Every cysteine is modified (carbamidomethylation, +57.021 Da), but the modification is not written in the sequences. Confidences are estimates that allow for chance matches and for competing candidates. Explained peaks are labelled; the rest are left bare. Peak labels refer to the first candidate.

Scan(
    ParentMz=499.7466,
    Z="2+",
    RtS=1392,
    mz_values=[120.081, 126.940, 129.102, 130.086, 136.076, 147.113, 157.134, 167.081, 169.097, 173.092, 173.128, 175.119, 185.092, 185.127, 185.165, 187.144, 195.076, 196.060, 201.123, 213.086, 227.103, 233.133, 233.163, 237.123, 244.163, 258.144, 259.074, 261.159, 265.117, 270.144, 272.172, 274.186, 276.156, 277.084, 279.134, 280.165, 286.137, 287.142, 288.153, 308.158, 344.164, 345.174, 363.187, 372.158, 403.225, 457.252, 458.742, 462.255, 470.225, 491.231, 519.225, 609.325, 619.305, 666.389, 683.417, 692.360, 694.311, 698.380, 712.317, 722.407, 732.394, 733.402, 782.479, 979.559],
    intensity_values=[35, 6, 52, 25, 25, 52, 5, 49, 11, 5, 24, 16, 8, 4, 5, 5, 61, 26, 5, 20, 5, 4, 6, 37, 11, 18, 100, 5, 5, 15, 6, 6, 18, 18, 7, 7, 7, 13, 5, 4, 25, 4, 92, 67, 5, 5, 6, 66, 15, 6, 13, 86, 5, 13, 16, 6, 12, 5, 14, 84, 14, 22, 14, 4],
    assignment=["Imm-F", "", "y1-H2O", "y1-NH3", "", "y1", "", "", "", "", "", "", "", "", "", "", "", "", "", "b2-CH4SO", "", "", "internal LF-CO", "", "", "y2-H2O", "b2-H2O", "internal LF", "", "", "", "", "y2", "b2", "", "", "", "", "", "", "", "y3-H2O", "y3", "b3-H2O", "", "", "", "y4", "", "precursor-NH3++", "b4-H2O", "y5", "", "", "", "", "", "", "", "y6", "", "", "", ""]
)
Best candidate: EM[Oxidation]LFVSEK (high, 99%)
Mods: oxidation on M2; Elemental formula: C44H71N9O15S; Theoretical neutral mass: 997.4790 Da; Precursor mass error: -0.4 ppm; Share of listed intensity explained: 58%; Cleavages seen: 6 of 7; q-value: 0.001; Source protein: Galactose mutarotase (AWC38_SpisGene95, A0A2B4T355); Precursor neutral mass: 997.479 Da

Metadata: enzyme=trypsin. Note that fragmentation was by HCD.